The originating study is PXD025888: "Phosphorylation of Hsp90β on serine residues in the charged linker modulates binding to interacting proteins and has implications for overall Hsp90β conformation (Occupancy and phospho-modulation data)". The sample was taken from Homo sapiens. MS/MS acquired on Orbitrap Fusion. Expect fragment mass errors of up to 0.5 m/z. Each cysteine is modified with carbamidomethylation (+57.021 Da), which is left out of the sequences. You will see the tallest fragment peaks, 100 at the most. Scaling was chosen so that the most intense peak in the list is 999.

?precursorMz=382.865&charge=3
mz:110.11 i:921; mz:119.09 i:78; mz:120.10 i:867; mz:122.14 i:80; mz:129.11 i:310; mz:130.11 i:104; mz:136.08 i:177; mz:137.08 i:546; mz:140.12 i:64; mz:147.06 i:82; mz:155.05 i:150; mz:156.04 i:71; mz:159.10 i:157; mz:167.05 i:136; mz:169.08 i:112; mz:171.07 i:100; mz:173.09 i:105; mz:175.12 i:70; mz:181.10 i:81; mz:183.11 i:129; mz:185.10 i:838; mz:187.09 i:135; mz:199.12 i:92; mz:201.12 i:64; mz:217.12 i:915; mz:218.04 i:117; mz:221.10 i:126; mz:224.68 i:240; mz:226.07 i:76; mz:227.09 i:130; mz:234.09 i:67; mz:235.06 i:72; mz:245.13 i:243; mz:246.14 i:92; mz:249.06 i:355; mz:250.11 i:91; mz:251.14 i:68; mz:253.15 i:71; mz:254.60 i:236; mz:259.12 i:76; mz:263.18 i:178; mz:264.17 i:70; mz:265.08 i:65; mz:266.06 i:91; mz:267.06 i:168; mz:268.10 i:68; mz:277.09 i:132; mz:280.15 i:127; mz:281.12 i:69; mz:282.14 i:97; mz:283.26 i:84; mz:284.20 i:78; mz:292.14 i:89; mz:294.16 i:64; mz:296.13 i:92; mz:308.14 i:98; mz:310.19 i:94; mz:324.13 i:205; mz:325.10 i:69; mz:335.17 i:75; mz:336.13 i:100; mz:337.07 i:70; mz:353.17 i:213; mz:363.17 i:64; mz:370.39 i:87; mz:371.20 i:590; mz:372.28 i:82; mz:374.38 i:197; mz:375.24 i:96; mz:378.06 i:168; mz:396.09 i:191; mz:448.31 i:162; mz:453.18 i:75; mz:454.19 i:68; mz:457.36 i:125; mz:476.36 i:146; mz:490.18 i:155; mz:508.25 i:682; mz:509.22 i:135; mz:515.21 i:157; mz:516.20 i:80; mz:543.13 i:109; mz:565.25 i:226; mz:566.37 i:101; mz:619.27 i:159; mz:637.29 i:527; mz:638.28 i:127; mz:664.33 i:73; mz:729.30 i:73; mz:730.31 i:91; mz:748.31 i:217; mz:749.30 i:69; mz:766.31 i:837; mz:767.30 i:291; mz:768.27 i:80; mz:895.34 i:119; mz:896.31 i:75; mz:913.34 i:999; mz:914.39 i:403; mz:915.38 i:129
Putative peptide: K[+8.0142]PFEEHWR[+10.0083], 99%
Mods: a heavy SILAC label on K1 and a heavy SILAC label on R8; Chemical formula: C41[13C]12H73N9[15N]6O13; Calculated monoisotopic mass: 1145.5737 Da; Precursor neutral mass: 1145.573 Da; Order not shown by the fragments: K1-P2
Identified fragments: y_1 at 185.10, y_2 at 371.20, y_3 at 508.25, y_3++ at 254.60, y_4 at 637.29, y_5 at 766.31, y_6 at 913.34, y_6++ at 457.36, b_2 at 234.09, y_1-H2O at 167.05, b_2-NH3 at 217.12, b_3-H2O at 363.17, y_2-H2O or a_3 at 353.17, Imm-H at 110.11, Imm-F at 120.10, Imm-W at 159.10, y_2 iso1 at 372.28, y_3 iso1 at 509.22, y_4 iso1 at 638.28, y_5 iso1 at 767.30, y_6 iso1 at 914.39